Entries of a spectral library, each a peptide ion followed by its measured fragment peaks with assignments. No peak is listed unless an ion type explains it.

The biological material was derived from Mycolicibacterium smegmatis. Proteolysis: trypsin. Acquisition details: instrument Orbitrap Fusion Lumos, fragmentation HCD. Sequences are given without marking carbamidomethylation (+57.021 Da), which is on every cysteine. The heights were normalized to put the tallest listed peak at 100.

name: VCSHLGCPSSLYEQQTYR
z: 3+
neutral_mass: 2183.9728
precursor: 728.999
mz: [1198.527,1187.566,1180.516,1100.533,1085.449,1067.436,998.415,987.449,970.425,824.386,814.330,807.364,806.376,786.334,723.322,695.344,686.328,678.319,677.322,654.301,597.280,567.286,534.221,494.229,490.706,485.716,456.197,439.229,407.669,348.176,338.181,321.154,293.112,265.118,185.092,175.118,167.081,157.096]
intensity: [13.6,15.6,8.0,18.6,11.3,24.3,4.6,92.3,11.2,100.0,49.2,10.9,11.4,8.6,14.4,62.6,6.9,14.9,7.4,4.3,7.6,24.9,19.4,7.3,10.8,6.6,7.6,22.6,9.4,2.6,14.5,3.2,9.0,7.6,3.6,14.2,4.7,2.8]
label: ["b11","y9","b11-H2O","y8","b10","b10-H2O","b9","y7","y7-NH3","y6","b7","y6-NH3","y6-H2O","y13-NH3 2+","prec-NH3 3+","y5","y11 2+","y5-NH3","y11-H2O 2+","b6","b5","y4","b10-H2O 2+","y7 2+","b9-H2O 2+","y7-NH3 2+","b8 2+","y3","b7 2+","y5 2+","y2","y2-NH3","internal YE","internal TY","internal PS","y1","internal PS-H2O","internal PS-CO"]
Est. probability: 0.99